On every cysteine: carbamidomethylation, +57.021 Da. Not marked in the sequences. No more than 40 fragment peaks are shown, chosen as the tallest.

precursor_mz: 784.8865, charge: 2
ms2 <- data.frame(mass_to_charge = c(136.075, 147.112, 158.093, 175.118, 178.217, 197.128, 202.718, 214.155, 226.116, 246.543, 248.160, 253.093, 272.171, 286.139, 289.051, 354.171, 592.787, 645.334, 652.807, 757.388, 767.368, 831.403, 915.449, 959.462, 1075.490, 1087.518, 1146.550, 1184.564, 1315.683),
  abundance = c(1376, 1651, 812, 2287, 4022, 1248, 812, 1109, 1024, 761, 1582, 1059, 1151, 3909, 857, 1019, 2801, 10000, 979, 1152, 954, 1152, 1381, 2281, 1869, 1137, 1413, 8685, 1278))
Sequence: ADVVPQQADPEFPR
Confidence: very strong, 99%
Mods: none | Formula: C69H105N19O23 | Theoretical neutral mass: 1567.7631 Da | Mass error: -2.9 ppm | Matched intensity: 61% | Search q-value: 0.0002 | Source protein: Calmodulin-regulated spectrin-associated protein 1 (CAMSAP1, Q5T5Y3) | Neutral mass: 1567.758 Da
Ions assigned:
y1	175.118
y2	272.171
y5	645.334
y7	831.403
y8	959.462
y9	1087.518
y10	1184.564
y10^2	592.787
b3	286.139
y1-NH3	158.093
int(VP)	197.128
int(PQ)	226.116

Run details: The material is from Homo sapiens. Sample details: material: retinal pigment epithelium, organelle-enriched fraction; clinical group: early AMD (Minnesota Grading System stage 2). Protein digestion was performed with trypsin. Instrument: Orbitrap Fusion Lumos.